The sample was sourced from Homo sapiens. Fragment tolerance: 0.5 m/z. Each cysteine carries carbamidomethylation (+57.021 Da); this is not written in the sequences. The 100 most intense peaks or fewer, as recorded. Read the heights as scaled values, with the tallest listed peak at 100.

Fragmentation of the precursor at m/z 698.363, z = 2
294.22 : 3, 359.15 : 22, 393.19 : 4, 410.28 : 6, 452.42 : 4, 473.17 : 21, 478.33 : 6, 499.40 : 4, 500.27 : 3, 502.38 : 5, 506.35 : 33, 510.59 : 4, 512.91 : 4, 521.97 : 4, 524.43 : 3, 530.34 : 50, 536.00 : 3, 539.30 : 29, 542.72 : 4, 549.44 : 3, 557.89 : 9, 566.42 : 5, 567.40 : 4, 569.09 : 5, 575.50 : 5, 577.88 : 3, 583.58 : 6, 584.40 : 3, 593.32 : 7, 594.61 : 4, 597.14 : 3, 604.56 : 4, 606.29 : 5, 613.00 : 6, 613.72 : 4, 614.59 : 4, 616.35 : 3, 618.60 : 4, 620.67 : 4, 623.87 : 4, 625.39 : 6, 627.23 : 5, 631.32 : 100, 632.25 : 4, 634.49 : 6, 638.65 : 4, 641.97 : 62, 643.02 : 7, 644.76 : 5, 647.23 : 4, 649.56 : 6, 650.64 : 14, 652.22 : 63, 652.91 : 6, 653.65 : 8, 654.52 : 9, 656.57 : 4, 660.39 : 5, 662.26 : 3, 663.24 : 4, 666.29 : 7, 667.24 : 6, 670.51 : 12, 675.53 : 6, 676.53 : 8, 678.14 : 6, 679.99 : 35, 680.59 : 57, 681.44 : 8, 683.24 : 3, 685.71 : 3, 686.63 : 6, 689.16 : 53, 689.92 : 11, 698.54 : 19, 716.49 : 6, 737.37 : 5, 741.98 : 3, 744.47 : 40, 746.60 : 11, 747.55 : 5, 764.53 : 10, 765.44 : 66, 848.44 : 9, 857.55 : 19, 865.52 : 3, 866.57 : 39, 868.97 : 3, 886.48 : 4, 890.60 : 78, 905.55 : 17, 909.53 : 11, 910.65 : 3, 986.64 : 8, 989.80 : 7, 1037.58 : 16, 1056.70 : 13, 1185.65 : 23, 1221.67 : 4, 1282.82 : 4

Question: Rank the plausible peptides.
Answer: [-17.0265]-QGLQELITGNPDK
Confidence in the match: 99%
Not ruled out: none close

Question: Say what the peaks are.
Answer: y6 = 631.32; b7 = 765.44; p-H2O^2+ = 689.16; y5 = 530.34; y7 = 744.47; b8 = 866.57; b5 = 539.30; y3 = 359.15; y4 = 473.17; y8 = 857.55; b9-H2O = 905.55; b10 = 1037.58; b8-H2O = 848.44; y10^2+ = 557.89; y9 = 986.64; b4 = 410.28; y6 13C = 632.25; b4-NH3 = 393.19; a12 = 1221.67

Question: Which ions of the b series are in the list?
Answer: b4, b5, b7, b8 and b10.

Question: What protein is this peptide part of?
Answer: Fanconi anemia group G protein (FANCG, O15287), residues 215 to 227.

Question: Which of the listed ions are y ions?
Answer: y3, y4, y5, y6, y7, y8, y9 and y10.